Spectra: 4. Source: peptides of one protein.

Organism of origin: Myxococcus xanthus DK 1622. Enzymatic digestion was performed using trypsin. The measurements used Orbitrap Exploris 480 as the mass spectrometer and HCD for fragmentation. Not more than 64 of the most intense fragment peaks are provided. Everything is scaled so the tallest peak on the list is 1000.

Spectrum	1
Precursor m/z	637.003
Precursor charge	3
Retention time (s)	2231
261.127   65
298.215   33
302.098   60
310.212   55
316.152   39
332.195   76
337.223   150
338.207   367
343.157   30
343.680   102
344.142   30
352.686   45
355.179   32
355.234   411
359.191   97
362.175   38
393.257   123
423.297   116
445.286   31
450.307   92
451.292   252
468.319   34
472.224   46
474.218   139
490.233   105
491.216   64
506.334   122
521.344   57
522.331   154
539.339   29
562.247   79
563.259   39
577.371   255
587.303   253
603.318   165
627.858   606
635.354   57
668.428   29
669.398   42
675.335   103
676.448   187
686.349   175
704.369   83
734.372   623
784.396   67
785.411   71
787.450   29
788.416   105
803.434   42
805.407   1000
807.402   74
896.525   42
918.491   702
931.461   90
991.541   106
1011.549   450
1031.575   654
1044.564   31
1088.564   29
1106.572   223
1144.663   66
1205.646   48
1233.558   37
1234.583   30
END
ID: M[Oxidation]LTQLTVDADEVALFVK [firm, 99%]
Fragment matches: [(506.334, "y4"), (577.371, "y5 +A"), (676.448, "y6 +V"), (991.541, "y9 +ADE"), (1106.572, "y10 +D"), (1205.646, "y11 +V"), (261.127, "b2 +M[Oxidation]L"), (362.175, "b3 +T"), (490.233, "b4 +Q"), (603.318, "b5 +L"), (704.369, "b6 +T"), (803.434, "b7 +V"), (1233.558, "b11"), (1088.564, "y10-H2O"), (472.224, "b4-H2O"), (686.349, "b6-H2O"), (302.098, "internal DAD"), (316.152, "internal TVD"), (332.195, "internal ALF")]
Probably mixed in: QLLLAFLDDPK [z=2] - b3 355.234, y3 359.191, b4 468.319, y4 474.218, y5 587.303, y6 734.372, y7 805.407, y8 918.491, y9 1031.575, y10 1144.663

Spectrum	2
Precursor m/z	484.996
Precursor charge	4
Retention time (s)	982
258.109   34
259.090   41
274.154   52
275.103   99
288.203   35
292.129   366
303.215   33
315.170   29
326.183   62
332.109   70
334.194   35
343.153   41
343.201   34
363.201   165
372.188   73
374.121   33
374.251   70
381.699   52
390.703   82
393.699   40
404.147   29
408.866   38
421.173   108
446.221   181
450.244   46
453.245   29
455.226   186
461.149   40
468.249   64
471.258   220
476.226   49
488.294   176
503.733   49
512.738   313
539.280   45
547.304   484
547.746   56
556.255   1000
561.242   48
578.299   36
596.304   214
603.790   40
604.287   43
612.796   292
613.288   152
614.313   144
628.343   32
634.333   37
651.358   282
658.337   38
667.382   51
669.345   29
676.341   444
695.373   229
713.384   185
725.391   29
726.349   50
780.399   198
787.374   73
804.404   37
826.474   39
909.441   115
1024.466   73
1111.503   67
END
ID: ELKDAGVLSDEEYNAKR [firm, 99%]
Fragment matches: [(303.215, "y2 +KR"), (374.251, "y3 +A"), (488.294, "y4 +N"), (651.358, "y5 +Y"), (326.183, "y5^2"), (780.399, "y6 +E"), (390.703, "y6^2"), (909.441, "y7 +E"), (455.226, "y7^2"), (1024.466, "y8 +D"), (512.738, "y8^2"), (1111.503, "y9 +S"), (556.255, "y9^2"), (612.796, "y10^2 +L"), (408.866, "y10^3"), (614.313, "b6"), (713.384, "b7 +V"), (826.474, "b8 +L"), (634.333, "y5-NH3"), (381.699, "y6-H2O^2"), (446.221, "y7-H2O^2"), (503.733, "y8-H2O^2"), (547.746, "y9-NH3^2"), (603.790, "y10-H2O^2"), (604.287, "y10-NH3^2"), (468.249, "b4-H2O"), (539.280, "b5-H2O"), (596.304, "b6-H2O"), (695.373, "b7-H2O"), (259.090, "internal EE"), (332.109, "internal SDE"), (372.188, "internal KDAG"), (374.121, "internal DEE"), (461.149, "internal SDEE")]

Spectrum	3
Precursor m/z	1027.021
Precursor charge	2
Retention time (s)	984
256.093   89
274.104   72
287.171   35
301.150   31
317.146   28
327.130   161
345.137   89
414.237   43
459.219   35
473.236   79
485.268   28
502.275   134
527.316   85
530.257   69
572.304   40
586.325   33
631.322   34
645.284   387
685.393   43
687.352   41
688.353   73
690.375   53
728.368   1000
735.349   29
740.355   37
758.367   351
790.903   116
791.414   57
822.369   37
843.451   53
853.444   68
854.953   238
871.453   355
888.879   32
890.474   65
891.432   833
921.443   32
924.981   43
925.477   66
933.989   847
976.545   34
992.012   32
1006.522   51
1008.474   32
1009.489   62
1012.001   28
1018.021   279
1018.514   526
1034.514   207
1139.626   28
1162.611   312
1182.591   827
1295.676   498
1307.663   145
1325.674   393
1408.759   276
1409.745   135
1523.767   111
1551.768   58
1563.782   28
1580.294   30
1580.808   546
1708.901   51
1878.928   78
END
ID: ADSAKGDIIYKYPENNVR [firm, 99%]
Fragment matches: [(502.275, "y4"), (631.322, "y5 +E"), (728.368, "y6 +P"), (891.432, "y7 +Y"), (1182.591, "y9 +YK"), (1295.676, "y10 +I"), (1408.759, "y11 +I"), (1580.808, "y13 +GD"), (790.903, "y13^2"), (1708.901, "y14 +K"), (854.953, "y14^2"), (890.474, "y15^2 +A"), (933.989, "y16^2 +S"), (274.104, "b3 +ADS"), (345.137, "b4 +A"), (473.236, "b5 +K"), (530.257, "b6 +G"), (645.284, "b7 +D"), (758.367, "b8 +I"), (871.453, "b9 +I"), (1034.514, "b10 +Y"), (1162.611, "b11 +K"), (1325.674, "b12 +Y"), (1551.768, "b14 +PE"), (1878.928, "b17 +NNV"), (1563.782, "y13-NH3"), (924.981, "y16-H2O^2"), (925.477, "y16-NH3^2"), (256.093, "b3-H2O"), (327.130, "b4-H2O"), (740.355, "b8-H2O"), (853.444, "b9-H2O"), (1307.663, "b12-H2O"), (317.146, "a4"), (1006.522, "a10"), (1523.767, "a14"), (1018.021, "prec-H2O^2"), (1018.514, "prec-NH3^2"), (287.171, "internal SAK"), (301.150, "internal KGD"), (414.237, "internal KGDI")]

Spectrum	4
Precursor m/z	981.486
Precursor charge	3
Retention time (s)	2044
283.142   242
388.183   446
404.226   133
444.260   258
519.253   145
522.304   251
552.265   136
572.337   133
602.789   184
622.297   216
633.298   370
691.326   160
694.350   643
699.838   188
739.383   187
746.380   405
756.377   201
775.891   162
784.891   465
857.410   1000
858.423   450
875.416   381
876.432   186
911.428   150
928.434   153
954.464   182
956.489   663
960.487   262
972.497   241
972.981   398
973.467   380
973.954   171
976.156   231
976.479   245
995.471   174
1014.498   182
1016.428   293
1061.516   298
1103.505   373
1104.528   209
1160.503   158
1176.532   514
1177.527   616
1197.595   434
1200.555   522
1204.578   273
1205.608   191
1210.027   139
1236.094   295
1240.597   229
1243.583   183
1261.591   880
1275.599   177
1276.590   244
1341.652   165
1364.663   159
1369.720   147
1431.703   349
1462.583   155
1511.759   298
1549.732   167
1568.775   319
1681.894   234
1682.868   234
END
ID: FGGPIGDVRDPETGLGIGTM[Oxidation]VYGDFSIR [firm, 99%]
Fragment matches: [(522.304, "y4"), (694.350, "y6 +GD"), (857.410, "y7 +Y"), (956.489, "y8 +V"), (1103.505, "y9 +M[Oxidation]"), (552.265, "y9^2"), (1204.578, "y10 +T"), (602.789, "y10^2"), (1261.591, "y11 +G"), (1431.703, "y13 +GI"), (1236.094, "y23^2"), (1014.498, "b10"), (1240.597, "b12 +PE"), (1341.652, "b13 +T"), (699.838, "b14^2 +G"), (1511.759, "b15 +L"), (756.377, "b15^2"), (1568.775, "b16 +G"), (784.891, "b16^2"), (1197.595, "y11-CH4SO"), (1243.583, "y11-H2O"), (622.297, "y11-H2O^2"), (691.326, "b14-NH3^2"), (775.891, "b16-H2O^2"), (1275.599, "b25-H2O^2")]

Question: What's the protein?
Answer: Antifreeze protein (MXAN_5582, Q1D0V2).

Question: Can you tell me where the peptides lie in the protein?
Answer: ADSAKGDIIYKYPENNVR (19-36), MLTQLTVDADEVALFVK (37-53), FGGPIGDVRDPETGLGIGTMVYGDFSIR (106-133), ELKDAGVLSDEEYNAKR (326-342).

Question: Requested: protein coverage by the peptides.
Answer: The peptides include 80 of the 349 residues of the protein (23%).